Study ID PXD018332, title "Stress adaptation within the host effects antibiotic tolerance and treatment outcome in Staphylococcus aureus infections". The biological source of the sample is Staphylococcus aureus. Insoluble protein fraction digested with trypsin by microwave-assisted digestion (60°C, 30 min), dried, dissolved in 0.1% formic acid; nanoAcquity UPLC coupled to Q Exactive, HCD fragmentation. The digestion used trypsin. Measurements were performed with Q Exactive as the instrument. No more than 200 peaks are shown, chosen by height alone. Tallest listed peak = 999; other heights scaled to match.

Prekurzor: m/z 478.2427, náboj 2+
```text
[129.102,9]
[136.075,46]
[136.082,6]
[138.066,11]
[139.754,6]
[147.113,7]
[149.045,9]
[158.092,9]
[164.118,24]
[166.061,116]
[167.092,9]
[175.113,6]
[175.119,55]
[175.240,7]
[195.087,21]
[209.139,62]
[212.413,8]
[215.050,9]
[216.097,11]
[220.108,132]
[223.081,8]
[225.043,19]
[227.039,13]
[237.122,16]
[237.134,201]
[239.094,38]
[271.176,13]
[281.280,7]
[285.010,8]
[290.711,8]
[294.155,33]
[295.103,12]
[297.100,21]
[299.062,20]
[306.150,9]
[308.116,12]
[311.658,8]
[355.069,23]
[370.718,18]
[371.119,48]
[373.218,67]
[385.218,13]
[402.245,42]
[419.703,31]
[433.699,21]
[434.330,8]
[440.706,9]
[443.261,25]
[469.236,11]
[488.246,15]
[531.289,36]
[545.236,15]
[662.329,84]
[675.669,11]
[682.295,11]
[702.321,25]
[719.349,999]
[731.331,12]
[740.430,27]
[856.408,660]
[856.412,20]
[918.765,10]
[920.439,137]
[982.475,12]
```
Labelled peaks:
* 175.119 = y1 +R
* 402.245 = y3 +NL
* 531.289 = y4 +E
* 662.329 = y5 +M
* 719.349 = y6 +G
* 856.408 = y7 +H
* 237.134 = b2 +VH
* 294.155 = b3 +G
* 158.092 = y1-NH3
* 271.176 = y2-NH3
* 385.218 = y3-NH3
* 702.321 = y6-NH3
* 419.703 = y7-H2O^2
* 209.139 = a2
* 469.236 = precursor-H2O^2
* 167.092 = int HG-CO
* 195.087 = int HG
Interpretation: VHGMENLR
Estimated confidence: 99%
Alternatives: none close
Modifications: none
Calculated monoisotopic mass: 954.4705 Da
Error: +0.3 ppm
Bonds covered: 6 of 7
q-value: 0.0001
Source protein: Oxygen-dependent choline dehydrogenase (betA, P60336)
Species: Staphylococcus aureus
Precursor neutral mass: 954.471 Da
Residues whose order the peaks leave open: N6-L7